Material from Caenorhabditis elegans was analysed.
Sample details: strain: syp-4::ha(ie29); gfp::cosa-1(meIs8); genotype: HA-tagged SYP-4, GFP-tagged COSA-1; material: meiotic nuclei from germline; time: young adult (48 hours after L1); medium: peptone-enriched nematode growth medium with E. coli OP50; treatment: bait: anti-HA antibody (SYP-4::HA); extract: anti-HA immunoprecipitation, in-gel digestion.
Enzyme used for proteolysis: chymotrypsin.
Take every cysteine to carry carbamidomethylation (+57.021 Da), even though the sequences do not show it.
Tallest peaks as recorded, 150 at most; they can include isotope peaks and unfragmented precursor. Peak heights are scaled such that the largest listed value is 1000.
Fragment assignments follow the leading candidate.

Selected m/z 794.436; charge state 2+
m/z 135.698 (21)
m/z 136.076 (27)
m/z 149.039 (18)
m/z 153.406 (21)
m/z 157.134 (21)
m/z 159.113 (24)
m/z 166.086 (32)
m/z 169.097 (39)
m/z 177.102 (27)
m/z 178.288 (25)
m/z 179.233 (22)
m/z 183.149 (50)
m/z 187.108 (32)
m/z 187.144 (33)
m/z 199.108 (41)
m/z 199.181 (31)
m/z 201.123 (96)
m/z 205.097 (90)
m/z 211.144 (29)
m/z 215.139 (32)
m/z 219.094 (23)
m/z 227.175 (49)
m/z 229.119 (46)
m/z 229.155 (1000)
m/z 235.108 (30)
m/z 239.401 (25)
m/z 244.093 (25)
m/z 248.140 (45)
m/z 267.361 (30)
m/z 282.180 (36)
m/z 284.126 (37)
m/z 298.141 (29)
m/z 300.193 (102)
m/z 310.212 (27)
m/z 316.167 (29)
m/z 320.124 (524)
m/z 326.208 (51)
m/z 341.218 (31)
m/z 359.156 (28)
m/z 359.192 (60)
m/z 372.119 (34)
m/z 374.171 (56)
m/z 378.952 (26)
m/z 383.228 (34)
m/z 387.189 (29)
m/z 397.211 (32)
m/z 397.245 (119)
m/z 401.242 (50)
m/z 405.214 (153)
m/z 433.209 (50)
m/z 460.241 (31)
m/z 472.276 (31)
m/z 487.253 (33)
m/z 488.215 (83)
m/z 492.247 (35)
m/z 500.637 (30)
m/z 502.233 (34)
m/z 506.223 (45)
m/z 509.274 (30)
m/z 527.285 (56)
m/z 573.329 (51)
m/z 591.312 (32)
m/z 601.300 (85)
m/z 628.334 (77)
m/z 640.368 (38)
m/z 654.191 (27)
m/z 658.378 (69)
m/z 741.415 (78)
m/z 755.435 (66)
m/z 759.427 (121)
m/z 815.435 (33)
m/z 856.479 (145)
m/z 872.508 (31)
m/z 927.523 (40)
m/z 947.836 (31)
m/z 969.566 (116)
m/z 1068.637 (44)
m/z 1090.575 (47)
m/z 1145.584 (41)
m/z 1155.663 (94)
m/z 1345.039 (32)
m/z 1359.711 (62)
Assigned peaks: y2 at 229.16, y3 at 300.19, y4 at 397.25, y7 at 755.44, y8 at 856.48, y9 at 969.57, y10 at 1068.64, y11 at 1155.66, b2 at 205.10, b3 at 320.12, b4 at 433.21, b10 at 1090.58, b13 at 1359.71, y2-H2O at 211.14, y3-H2O at 282.18, b5-H2O at 502.23, b6-H2O at 601.30, b8-H2O at 815.44, a2 at 177.10, a4 at 405.21, internal-SV-CO at 159.11, internal-PA at 169.10, internal-SV at 187.11, internal-IT-CO at 187.14, internal-TP at 199.11, internal-IS at 201.12, internal-IT at 215.14, internal-DI at 229.12, internal-TKE at 359.19, internal-SVIT at 401.24, internal-TKET at 460.24, internal-ITKE at 472.28
Putative IDs:
#1 FGDISVITKETPAPL (prob. 99%)
Mods: none | Theoretical neutral mass: 1586.8556 Da | Bonds covered: 11 of 14 | Species: Caenorhabditis elegans | Termini: one end was not made by the enzyme | Stretches of unproven order: F1-G2, K9-E10, P14-L15